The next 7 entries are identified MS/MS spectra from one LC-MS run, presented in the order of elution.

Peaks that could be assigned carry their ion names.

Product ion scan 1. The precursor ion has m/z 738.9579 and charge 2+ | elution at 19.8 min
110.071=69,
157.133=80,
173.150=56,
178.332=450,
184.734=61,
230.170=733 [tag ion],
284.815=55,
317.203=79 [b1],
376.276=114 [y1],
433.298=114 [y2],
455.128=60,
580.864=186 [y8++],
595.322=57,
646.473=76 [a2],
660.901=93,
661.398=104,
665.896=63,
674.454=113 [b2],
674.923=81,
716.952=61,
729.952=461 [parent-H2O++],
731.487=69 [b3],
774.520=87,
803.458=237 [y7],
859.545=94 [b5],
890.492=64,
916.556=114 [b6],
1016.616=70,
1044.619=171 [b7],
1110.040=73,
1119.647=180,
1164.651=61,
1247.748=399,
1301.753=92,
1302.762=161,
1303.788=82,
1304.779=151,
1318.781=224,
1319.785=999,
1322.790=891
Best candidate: [+229.1629]-SK[+229.1629]GAGGQGK[+229.1629] - 0.99

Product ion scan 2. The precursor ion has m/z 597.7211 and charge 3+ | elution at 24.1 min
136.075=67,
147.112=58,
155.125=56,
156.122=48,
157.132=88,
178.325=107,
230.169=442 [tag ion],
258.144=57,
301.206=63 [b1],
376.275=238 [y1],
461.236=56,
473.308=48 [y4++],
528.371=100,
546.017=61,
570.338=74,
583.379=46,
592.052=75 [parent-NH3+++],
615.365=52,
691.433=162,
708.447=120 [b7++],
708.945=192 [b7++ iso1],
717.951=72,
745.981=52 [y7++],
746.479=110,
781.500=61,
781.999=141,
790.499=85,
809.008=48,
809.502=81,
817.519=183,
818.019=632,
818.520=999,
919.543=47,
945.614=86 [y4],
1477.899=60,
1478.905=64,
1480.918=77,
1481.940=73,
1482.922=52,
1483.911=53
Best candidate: [+229.1629]-ASTK[+229.1629]PK[+229.1629]DK[+229.1629] - 0.90

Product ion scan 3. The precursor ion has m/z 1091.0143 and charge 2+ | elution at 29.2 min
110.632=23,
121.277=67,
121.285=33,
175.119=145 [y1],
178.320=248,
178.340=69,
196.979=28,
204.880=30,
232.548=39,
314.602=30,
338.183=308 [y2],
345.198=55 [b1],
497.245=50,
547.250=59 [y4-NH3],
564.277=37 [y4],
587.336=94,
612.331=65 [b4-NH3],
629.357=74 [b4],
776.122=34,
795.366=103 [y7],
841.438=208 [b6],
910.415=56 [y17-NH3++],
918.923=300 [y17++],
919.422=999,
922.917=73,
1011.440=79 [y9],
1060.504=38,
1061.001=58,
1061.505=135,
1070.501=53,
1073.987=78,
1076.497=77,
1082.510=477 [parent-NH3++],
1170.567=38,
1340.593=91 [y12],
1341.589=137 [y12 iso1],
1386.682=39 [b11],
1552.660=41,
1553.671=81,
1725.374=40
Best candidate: [+229.1629]-DGARPDVTESESGSPEYR - 0.90

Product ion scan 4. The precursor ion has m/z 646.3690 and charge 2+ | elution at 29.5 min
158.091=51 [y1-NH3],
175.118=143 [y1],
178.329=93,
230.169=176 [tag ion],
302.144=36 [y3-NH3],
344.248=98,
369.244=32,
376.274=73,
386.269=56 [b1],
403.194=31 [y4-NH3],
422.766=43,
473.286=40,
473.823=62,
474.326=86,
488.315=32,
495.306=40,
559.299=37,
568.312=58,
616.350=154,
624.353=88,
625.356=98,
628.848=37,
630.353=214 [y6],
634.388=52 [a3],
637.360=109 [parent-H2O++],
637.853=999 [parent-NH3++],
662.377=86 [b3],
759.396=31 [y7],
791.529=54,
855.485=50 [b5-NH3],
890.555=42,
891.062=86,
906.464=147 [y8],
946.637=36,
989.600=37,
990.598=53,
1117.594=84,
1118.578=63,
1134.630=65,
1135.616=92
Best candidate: [+229.1629]-RFEPLTSGR - 0.98

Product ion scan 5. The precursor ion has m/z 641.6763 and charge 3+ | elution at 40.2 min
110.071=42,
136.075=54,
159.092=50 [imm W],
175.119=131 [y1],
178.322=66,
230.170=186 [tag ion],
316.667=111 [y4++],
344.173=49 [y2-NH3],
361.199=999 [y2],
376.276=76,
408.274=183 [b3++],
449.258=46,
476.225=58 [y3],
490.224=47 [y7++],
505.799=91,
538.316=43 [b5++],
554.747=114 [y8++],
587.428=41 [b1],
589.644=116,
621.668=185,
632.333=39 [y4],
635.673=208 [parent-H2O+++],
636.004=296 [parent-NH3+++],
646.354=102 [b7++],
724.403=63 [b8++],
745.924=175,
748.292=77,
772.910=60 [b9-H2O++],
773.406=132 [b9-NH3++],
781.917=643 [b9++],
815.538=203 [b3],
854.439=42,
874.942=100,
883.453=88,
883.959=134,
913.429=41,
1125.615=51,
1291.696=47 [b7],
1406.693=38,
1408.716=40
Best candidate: [+229.1629]-K[+229.1629]LDEMTDRDWR - 0.99

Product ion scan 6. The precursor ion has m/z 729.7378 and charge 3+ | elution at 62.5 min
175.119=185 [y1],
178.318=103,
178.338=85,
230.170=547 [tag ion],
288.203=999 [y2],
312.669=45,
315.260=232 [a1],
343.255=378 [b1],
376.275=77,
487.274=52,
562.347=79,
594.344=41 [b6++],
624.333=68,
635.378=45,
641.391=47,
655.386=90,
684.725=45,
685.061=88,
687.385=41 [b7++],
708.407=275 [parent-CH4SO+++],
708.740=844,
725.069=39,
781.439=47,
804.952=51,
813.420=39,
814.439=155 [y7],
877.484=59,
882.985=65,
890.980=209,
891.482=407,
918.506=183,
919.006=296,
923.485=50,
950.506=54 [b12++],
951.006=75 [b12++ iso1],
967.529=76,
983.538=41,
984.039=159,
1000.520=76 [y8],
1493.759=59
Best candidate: [+229.1629]-LPM[+15.9949]NK[+229.1629]EWPSNLDLR - 0.90

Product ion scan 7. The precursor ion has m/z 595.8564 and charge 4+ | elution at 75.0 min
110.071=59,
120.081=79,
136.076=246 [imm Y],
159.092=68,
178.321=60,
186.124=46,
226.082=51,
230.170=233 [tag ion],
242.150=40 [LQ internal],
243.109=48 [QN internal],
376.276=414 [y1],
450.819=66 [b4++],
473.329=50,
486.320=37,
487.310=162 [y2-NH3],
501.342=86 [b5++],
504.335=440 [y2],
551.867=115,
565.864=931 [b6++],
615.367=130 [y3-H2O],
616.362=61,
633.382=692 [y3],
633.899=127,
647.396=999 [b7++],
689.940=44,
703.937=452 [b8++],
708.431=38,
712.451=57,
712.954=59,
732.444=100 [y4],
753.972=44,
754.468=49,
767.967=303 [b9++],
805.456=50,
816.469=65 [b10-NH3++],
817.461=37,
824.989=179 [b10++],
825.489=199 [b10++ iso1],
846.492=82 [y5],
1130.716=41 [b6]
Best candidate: [+229.1629]-IK[+229.1629]SLTEYLQNVEQK[+229.1629] - 0.99

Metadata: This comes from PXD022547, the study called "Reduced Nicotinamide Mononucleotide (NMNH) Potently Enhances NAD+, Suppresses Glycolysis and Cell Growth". Derived from Homo sapiens. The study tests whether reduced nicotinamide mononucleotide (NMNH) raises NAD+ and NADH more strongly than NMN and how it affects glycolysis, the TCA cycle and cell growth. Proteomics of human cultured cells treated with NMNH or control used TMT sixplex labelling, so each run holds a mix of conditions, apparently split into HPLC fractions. Enzyme used for proteolysis: trypsin. Recorded with HCD fragmentation (instrument: Orbitrap Fusion Lumos).